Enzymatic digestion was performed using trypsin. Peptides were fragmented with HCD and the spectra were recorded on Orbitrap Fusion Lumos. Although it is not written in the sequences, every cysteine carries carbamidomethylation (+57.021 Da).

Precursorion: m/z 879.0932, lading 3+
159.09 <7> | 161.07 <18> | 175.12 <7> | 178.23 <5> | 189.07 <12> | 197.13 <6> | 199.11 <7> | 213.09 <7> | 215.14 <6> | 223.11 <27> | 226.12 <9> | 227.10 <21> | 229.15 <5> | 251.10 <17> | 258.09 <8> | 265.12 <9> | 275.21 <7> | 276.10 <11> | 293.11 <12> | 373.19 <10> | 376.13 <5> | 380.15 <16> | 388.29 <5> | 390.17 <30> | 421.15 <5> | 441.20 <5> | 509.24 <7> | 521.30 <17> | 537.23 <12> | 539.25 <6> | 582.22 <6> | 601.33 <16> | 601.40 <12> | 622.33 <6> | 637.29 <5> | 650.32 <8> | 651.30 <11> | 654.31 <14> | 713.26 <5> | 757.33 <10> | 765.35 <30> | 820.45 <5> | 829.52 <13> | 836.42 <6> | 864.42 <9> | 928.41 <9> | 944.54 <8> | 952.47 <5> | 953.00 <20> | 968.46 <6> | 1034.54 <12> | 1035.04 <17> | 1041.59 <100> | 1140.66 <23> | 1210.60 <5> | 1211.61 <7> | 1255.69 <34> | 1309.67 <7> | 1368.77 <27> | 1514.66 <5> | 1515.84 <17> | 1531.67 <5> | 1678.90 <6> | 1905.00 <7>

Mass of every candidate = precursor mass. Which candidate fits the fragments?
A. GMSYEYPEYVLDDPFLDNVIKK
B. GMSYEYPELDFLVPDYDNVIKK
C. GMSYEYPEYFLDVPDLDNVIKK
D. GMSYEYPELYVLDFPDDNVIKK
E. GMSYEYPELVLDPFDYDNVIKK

C. Matched ions (b and y): 11 for A, 9 for B, 17 for C, 9 for D and 9 for E.

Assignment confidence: 0.99
Labelled peaks:
m/z 161.07: a2
m/z 189.07: b2
m/z 197.13: internal VP
m/z 199.11: internal PE-CO
m/z 213.09: internal PD
m/z 223.11: internal SY-CO
m/z 227.10: internal PE
m/z 251.10: internal SY
m/z 258.09: b3-H2O
m/z 265.12: internal YE-CO
m/z 275.21: y2
m/z 276.10: b3
m/z 293.11: internal YE
m/z 380.15: internal SYE
m/z 388.29: y3
m/z 390.17: internal EYP
m/z 421.15: b4-H2O
m/z 441.20: internal PDLD
m/z 521.30: y9 2+
m/z 537.23: internal PEYF
m/z 539.25: internal YFLD
m/z 601.40: y5
m/z 650.32: internal PEYFL
m/z 654.31: internal PDLDNV
m/z 713.26: b6-H2O
m/z 765.35: internal PEYFLD
m/z 829.52: y7
m/z 944.54: y8
m/z 953.00: y16 2+
m/z 1034.54: y17 2+
m/z 1035.04: y17 2+ iso1
m/z 1041.59: y9
m/z 1140.66: y10
m/z 1255.69: y11
m/z 1368.77: y12
m/z 1515.84: y13
m/z 1678.90: y14
m/z 1905.00: y16